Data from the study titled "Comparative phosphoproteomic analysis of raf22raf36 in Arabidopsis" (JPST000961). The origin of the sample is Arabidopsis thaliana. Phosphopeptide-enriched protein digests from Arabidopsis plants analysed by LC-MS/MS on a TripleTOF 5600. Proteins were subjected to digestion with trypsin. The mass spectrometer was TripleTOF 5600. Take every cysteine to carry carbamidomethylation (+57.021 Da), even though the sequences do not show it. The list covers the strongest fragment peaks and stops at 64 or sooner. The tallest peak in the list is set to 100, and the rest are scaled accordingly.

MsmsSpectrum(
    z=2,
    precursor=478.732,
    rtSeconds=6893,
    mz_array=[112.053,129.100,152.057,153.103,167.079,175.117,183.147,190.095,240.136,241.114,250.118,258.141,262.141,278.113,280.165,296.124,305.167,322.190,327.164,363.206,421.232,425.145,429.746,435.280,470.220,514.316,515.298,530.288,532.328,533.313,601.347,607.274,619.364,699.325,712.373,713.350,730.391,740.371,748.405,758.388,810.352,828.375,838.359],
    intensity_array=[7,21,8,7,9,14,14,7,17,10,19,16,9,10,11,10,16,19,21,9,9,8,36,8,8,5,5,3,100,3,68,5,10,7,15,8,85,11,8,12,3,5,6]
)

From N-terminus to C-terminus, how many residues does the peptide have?
Its length is 7 residues.

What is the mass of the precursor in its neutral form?
955.449 Da, i.e. (m/z − 1.00728) × 2.

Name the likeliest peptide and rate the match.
{"KES[Phospho]PIFR": "high, 99%"}

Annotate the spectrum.
175.12 -> y1, 240.14 -> b2-H2O, 241.11 -> b2-NH3, 258.14 -> b2, 305.17 -> y2-NH3, 322.19 -> y2, 327.16 -> b3-H3PO4, 425.15 -> b3, 429.75 -> parent-H3PO4²⁺, 470.22 -> parent-NH3²⁺, 514.32 -> y4-H2O, 515.30 -> y4-NH3, 532.33 -> y4, 601.35 -> y5-H3PO4, 699.33 -> y5, 730.39 -> y6-H3PO4, 810.35 -> y6-H2O, 828.38 -> y6

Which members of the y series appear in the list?
y1, y2, y4, y5 and y6.